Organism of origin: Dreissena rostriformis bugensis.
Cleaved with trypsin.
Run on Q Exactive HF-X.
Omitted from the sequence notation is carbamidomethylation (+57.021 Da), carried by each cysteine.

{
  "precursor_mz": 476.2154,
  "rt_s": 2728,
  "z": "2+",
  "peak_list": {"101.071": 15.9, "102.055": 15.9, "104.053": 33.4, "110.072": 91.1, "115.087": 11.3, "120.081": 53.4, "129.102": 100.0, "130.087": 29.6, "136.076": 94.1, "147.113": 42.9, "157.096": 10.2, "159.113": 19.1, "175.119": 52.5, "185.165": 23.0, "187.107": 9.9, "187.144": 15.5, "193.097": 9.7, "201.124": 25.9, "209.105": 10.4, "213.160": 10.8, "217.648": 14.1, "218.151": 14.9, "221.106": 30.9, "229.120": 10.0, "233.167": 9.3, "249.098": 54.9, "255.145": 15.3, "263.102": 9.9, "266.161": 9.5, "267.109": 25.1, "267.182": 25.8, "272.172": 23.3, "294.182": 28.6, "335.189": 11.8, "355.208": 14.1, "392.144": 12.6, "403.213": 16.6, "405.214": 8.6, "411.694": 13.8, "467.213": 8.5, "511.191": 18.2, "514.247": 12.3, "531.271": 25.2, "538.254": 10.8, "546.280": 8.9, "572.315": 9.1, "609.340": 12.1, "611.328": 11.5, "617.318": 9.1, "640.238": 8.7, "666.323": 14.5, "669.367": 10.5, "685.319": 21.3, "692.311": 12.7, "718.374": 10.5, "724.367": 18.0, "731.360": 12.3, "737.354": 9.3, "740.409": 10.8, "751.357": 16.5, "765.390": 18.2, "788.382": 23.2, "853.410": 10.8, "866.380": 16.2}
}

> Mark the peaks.
102.06 is a1 | 110.07 is H immonium | 120.08 is F immonium | 129.10 is y1-H2O | 130.09 is y1-NH3 | 147.11 is y1 | 249.10 is b2-H2O | 267.11 is b2 | 294.18 is y2 | 392.14 is int FDE | 405.21 is y3-H2O | 411.69 is y6^2 | 467.21 is precursor-H2O^2 | 511.19 is b4-H2O | 538.25 is y4 | 640.24 is b5-H2O | 685.32 is y5

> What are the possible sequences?
EHFDEFK (very high, 99%)